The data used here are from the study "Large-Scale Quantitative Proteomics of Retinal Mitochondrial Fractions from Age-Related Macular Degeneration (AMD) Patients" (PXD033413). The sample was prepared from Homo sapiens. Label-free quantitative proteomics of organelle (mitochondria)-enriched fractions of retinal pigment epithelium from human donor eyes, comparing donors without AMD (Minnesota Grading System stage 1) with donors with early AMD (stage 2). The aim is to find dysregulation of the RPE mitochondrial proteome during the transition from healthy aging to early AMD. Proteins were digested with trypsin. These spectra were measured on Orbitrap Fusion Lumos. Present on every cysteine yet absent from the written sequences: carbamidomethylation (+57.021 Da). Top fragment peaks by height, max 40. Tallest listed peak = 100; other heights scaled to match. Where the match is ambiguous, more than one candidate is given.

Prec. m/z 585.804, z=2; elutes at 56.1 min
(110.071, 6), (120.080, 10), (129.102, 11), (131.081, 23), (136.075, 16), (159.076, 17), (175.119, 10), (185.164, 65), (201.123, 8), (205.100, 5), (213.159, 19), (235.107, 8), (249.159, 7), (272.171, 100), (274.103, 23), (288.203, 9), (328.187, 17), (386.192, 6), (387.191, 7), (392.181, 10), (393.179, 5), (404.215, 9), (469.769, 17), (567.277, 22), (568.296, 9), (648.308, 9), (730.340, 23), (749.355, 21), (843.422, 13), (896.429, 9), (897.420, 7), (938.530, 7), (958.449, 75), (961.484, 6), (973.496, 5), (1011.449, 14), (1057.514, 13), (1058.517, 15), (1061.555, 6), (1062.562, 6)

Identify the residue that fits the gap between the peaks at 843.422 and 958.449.
The gap amounts to 115.027; the matching residue is aspartate (D) at residue mass 115.027.

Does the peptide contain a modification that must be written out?
None to report.

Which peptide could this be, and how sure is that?
LVDLYYQEK, probability 0.99

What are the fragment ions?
{"y7": 958.449, "a2": 185.164, "y5": 730.340, "y4": 567.277, "b2": 213.159, "b3": 328.187, "Y immonium": 136.075, "y8+i": 1058.517, "y8": 1057.514, "y6": 843.422, "y1-H2O": 129.102, "int(DLY)": 392.181, "y3": 404.215, "y3-NH3": 387.191}
Apparently also in the isolation window: SADFTNFDPR, 2+, precursor 585.26. Ions: b2 159.076, y1 175.119, y2 272.171, b3 274.103, y5 648.308, y6 749.355, y7 896.429, y8 1011.449